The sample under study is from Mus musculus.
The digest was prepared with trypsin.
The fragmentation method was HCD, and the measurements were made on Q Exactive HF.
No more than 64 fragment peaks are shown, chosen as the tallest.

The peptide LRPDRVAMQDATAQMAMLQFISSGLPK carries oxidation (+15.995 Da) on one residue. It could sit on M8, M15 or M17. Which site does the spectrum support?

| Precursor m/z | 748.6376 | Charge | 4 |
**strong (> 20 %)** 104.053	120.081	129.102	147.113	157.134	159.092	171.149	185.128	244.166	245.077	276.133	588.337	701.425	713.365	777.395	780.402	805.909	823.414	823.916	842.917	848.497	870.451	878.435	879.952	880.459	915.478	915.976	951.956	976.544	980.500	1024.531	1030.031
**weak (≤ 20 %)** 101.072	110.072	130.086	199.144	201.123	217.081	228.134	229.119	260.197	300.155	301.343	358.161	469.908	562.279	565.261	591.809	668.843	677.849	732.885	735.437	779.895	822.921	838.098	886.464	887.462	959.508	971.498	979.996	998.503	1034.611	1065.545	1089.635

ion(s): b15 3+ at 562.279, b15 2+ at 842.917 and b16 2+ at 878.435 | fits: M17 | does not fit: M15. M17 accounts for b14 2+ at 777.395, b15 2+ at 842.917 and b16 2+ at 878.435, which M8 cannot do. Assigned site M17: LRPDRVAMQDATAQMAM[+15.9949]LQFISSGLPK.

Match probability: 0.99
Fragment annotation: 777.395 [b14 2+], 244.166 [y2], 848.497 [y8], 878.435 [b16 2+], 120.081 [Imm-F], 842.917 [b15 2+], 951.956 [b17 2+], 147.113 [y1], 104.053 [Imm-M], 713.365 [b13 2+], 129.102 [y1-H2O], 976.544 [y9], 588.337 [y6], 701.425 [y7], 959.508 [y9-NH3], 130.086 [y1-NH3], 677.849 [b12 2+], 591.809 [b10 2+], 101.072 [Imm-Q], 562.279 [b15 3+], 1089.635 [y10], 668.843 [b12-H2O 2+]